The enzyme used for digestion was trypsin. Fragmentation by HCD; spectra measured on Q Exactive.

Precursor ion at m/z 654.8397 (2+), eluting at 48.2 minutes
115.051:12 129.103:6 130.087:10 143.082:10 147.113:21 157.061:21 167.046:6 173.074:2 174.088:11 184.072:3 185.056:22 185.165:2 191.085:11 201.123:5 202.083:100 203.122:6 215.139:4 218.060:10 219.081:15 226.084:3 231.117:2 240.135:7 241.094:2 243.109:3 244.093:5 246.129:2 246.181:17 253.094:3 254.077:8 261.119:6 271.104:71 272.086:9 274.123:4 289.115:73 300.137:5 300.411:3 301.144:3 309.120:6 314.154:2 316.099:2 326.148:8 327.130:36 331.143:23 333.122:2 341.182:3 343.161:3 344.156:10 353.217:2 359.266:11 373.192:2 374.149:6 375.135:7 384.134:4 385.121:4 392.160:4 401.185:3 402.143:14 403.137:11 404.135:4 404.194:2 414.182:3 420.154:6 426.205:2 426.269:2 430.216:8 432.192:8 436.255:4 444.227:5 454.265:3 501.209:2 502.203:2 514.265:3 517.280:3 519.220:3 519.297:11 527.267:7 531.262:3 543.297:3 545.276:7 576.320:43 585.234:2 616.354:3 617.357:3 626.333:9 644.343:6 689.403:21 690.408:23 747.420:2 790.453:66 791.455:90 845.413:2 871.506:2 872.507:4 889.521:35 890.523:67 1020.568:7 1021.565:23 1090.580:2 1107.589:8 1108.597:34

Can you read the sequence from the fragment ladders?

The 2+ precursor ion, m/z 654.8397, has neutral mass 1307.665 Da.

y ions, from the C-terminus, starting at water plus a proton (19.018):
y1 147.113: +128.095 = K
y2 246.181: +99.068 = V
y3 359.266: +113.085 = L/I
y4 519.297: +160.031 = C(+57.02)
y5 576.320: +57.023 = G
y6 689.403: +113.083 = L/I
y7 790.453: +101.050 = T
y8 889.521: +99.068 = V
y9 1020.568: +131.047 = M
y10 1107.589: +87.021 = S
From the last y ion to the whole peptide (MH+): 201.08 = a gap that could be N + S

b series, N-terminal residue first, counted from a proton (1.007):
b2 202.083: +201.076 = a gap that could be N + S
b3 289.115: +87.032 = S
b4 420.154: +131.039 = M
b5 519.220: +99.066 = V

That gives {201.076}SMVTLGC(cam)LVK; these steps do not settle the rest. L is written for L/I.

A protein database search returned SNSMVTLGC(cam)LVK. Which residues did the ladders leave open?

SN accounts for the 201.076 gap (calc. 201.075).
The whole peptide comes to 1307.658 Da, against 1307.665 measured.

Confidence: very high, 99%
Annotation: 129.103 [y1-H2O] | 130.087 [y1-NH3] | 147.113 [y1] | 174.088 [a2] | 184.072 [b2-H2O] | 185.056 [b2-NH3] | 191.085 [internal SM-CO] | 201.123 [internal VT] | 202.083 [b2] | 203.122 [internal MV-CO] | 215.139 [internal TL] | 218.060 [internal GC(cam)] | 219.081 [internal SM] | 231.117 [internal MV] | 246.129 [internal C(cam)L-CO] | 246.181 [y2] | 261.119 [a3] | 271.104 [b3-H2O] | 272.086 [b3-NH3] | 274.123 [internal C(cam)L] | 289.115 [b3] | 331.143 [internal LGC(cam)] | 333.122 [internal NSM] | 359.266 [y3] | 373.192 [internal C(cam)LV] | 392.160 [a4] | 402.143 [b4-H2O] | 420.154 [b4] | 430.216 [internal GC(cam)LV] | 432.192 [internal NSMV] | 436.255 [y8-H2O^2] | 444.227 [internal LGC(cam)L] | 501.209 [b5-H2O] | 502.203 [b5-NH3] | 519.220 [b5] | 519.297 [y4] | 576.320 [y5] | 689.403 [y6] | 790.453 [y7] | 871.506 [y8-H2O] | 889.521 [y8] | 1020.568 [y9] | 1107.589 [y10]